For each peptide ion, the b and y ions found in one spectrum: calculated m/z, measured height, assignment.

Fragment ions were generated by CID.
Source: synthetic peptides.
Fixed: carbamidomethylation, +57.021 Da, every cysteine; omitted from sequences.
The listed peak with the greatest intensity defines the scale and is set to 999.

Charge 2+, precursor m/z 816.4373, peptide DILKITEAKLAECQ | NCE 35
229.1183 5 b2
307.1071 155 y2
342.2024 96 b3
407.2395 3 b7++
410.2051 3 y7++
436.1497 59 y3
470.2973 110 b4
507.1868 93 y4
525.2502 19 y9++
563.3475 6 b10++
581.7922 7 y10++
583.3813 358 b5
620.2708 166 y5
645.8397 319 y11++
663.3874 14 b12++
684.4291 147 b6
702.3818 157 y12++
743.4027 204 b13++
748.3658 272 y6
758.9238 159 y13++
813.4716 1 b7
819.4029 34 y7
884.5088 160 b8
948.4455 254 y8
1012.6037 172 b9
1049.4932 999 y9
1125.6877 202 b10
1162.5773 648 y10
1196.7249 349 b11
1290.6722 98 y11
1325.7675 321 b12
1403.7562 14 y12
1485.7981 50 b13

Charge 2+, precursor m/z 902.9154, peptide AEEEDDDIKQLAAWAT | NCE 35
330.1296 15 b3
377.1819 67 y3
448.2191 42 y4
459.1722 24 b4
501.2926 54 y9++
519.2562 32 y5
523.2197 1 b9++
574.1991 30 b5
587.2490 11 b10++
616.3195 2 y11++
632.3402 17 y6
643.7910 11 b11++
679.3095 76 b12++
689.2261 37 b6
714.8281 198 b13++
738.3542 4 y13++
760.3988 38 y7
802.8755 12 y14++
804.2530 60 b7
807.8677 999 b14++
843.3863 994 b15++
867.3969 4 y15++
888.4938 151 y8
917.3370 200 b8
1001.5778 30 y9
1045.4320 37 b9
1116.6047 26 y10
1173.4906 49 b10
1231.6317 25 y11
1286.5747 217 b11
1346.6587 15 y12
1357.6118 300 b12
1428.6489 591 b13
1475.7013 5 y13
1604.7439 2 y14
1614.7281 66 b14

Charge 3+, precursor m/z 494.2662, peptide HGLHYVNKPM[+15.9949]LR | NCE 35
175.1190 45 y1
195.0876 85 b2
218.1228 3 y3++
223.1190 40 b4++
266.6492 85 y4++
288.2030 21 y2
304.6506 301 b5++
308.1717 76 b3
330.6967 58 y5++
354.1848 240 b6++
387.7182 143 y6++
411.2063 156 b7++
435.2384 46 y3
437.2524 198 y7++
445.2306 407 b4
475.2538 364 b8++
518.7841 169 y8++
523.7802 20 b9++
532.2912 999 y4
587.3135 325 y9++
597.2979 26 b10++
608.2939 236 b5
643.8555 268 y10++
653.8399 52 b11++
660.3862 112 y5
672.3663 386 y11++
707.3624 269 b6
774.4291 417 y6
821.4053 173 b7
873.4975 57 y7
949.5002 34 b8
1036.5608 22 y8
1173.6198 1 y9
1193.5884 1 b10

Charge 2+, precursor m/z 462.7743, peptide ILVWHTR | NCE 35
175.1190 63 y1
227.1754 467 b2
276.1666 134 y2
300.1561 56 y4++
325.1947 3 b5++
326.2438 109 b3
349.6903 642 y5++
406.2323 304 y6++
413.2256 262 y3
512.3231 42 b4
599.3049 709 y4
649.3820 87 b5
698.3733 999 y5
750.4297 29 b6
811.4573 89 y6

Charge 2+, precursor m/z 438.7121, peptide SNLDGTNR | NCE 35
175.1190 68 y1
202.0822 469 b2
224.1192 4 y4++
281.6326 7 y5++
289.1619 52 y2
315.1663 264 b3
338.1747 75 y6++
390.2096 59 y3
395.1961 67 y7++
430.1932 999 b4
447.2310 429 y4
487.2147 19 b5
562.2579 754 y5
588.2624 25 b6
675.3420 615 y6
702.3053 40 b7
789.3849 5 y7

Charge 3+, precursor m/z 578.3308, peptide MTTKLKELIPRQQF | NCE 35
166.0863 16 y1
233.0954 61 b2
288.1647 2 b5++
289.6559 2 y4++
294.1448 6 y2
334.1431 11 b3
338.1823 145 y5++
352.2122 3 b6++
394.7243 25 y6++
416.7335 32 b7++
451.2664 14 y7++
473.2755 57 b8++
515.7877 196 y8++
529.8176 451 b9++
636.3771 41 y10++
656.3945 23 b11++
675.3573 999 y5
700.4246 23 y11++
703.4171 152 b6
720.4238 47 b12++
750.9485 187 y12++
784.4531 222 b13++
788.4413 36 y6
801.4723 196 y13++
832.4597 22 b7
901.5254 21 y7
945.5438 15 b8
1030.5680 19 y8
1058.6278 72 b9

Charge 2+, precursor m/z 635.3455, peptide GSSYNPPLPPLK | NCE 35
232.0928 4 b3
260.1969 4 y2
357.2496 37 y3
381.2496 24 y7++
395.1561 30 b4
438.2711 23 y8++
454.3024 855 y4
509.1991 211 b5
563.3188 52 y10++
567.3865 6 y5
606.2518 30 b6
664.4392 66 y6
703.3046 4 b7
761.4920 999 y7
816.3887 499 b8
875.5349 230 y8
913.4414 21 b9
1010.4942 2 b10
1038.5983 25 y9
1123.5782 44 b11
1125.6302 8 y10